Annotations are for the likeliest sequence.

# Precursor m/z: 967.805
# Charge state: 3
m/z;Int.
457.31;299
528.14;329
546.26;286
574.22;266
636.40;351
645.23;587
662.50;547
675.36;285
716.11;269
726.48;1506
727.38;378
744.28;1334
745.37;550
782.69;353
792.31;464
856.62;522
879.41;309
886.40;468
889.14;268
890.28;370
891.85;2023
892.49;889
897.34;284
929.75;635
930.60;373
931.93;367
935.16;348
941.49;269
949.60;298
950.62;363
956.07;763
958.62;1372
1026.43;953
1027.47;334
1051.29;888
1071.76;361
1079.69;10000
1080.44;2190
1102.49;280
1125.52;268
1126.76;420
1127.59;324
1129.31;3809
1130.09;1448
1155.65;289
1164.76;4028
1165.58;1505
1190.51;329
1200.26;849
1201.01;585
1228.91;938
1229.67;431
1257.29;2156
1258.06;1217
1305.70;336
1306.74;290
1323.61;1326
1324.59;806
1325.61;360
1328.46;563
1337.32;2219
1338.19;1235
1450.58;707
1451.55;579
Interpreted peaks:
y20^2+: 1079.69
y22^2+: 1164.76
y21^2+: 1129.31
y26^2+: 1337.32
y25^2+: 1257.29
y26^3+: 891.85
y17^2+: 958.62
b8: 744.28
y12: 1323.61
y9: 1026.43
y24^2+: 1228.91
y19^2+: 1051.29
y23^2+: 1200.26
y12 isotope: 1324.59
b15: 1450.58
b7: 645.23
b8 isotope: 745.37
y15^2+: 856.62
y7: 792.31
y9 isotope: 1027.47
b13: 1190.51
y8: 879.41
b18^2+: 889.14
y10: 1125.52
b6: 574.22
Suggested sequence: VEC(cam)GGAAVGGQGFFIKPTVFSGVTDNMR
How sure: 0.99
Modified residues: carbamidomethylation on C3; Molecular formula: C127H197N35O39S2; Intensity explained: 62%; Cleavages seen: 16 of 27; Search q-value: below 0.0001; Neutral mass: 2900.393 Da

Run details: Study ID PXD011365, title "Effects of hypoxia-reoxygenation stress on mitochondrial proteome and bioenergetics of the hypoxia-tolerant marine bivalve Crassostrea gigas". Organism of origin: Magallana gigas. Conditions of this sample: material: gill mitochondria; extract: phosphoprotein-enriched mitochondrial proteins. Digestion enzyme: trypsin. Expect fragment mass errors of up to 0.5 m/z.